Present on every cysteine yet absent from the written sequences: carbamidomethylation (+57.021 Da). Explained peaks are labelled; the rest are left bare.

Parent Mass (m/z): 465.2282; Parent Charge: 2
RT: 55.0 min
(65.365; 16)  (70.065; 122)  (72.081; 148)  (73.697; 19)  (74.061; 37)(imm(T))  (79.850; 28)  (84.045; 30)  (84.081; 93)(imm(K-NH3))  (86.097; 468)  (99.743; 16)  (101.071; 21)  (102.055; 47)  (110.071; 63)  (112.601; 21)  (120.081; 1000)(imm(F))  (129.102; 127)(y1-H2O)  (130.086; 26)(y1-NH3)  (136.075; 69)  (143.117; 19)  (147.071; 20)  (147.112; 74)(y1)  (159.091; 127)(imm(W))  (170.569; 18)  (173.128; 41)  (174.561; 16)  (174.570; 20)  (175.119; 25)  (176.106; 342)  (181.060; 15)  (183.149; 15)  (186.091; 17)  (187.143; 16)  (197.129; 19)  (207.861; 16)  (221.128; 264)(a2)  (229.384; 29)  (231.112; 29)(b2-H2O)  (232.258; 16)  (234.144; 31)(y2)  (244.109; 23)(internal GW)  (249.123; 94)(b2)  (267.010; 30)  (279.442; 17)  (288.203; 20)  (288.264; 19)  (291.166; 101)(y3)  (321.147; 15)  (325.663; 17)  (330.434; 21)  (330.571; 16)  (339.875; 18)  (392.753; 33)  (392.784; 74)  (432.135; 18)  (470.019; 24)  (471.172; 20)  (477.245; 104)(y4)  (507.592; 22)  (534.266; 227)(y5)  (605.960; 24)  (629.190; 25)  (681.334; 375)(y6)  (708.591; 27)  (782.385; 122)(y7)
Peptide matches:
- FTFGWGSK	0.99
Modified residues: none | Calculated monoisotopic mass: 928.4443 Da | Precursor error: -2.6 ppm | Backbone bonds with an ion: 7 of 7 | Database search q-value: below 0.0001 | From protein: Neuroblast differentiation-associated protein AHNAK (A0A913KUR9)

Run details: The sample under study is from Schistosoma mansoni. Recorded for this sample: material: esophageal fragment of adult worm; time: adult, 45 days after mouse infection. Cleavage enzyme: trypsin. Note that the instrument was Q Exactive HF.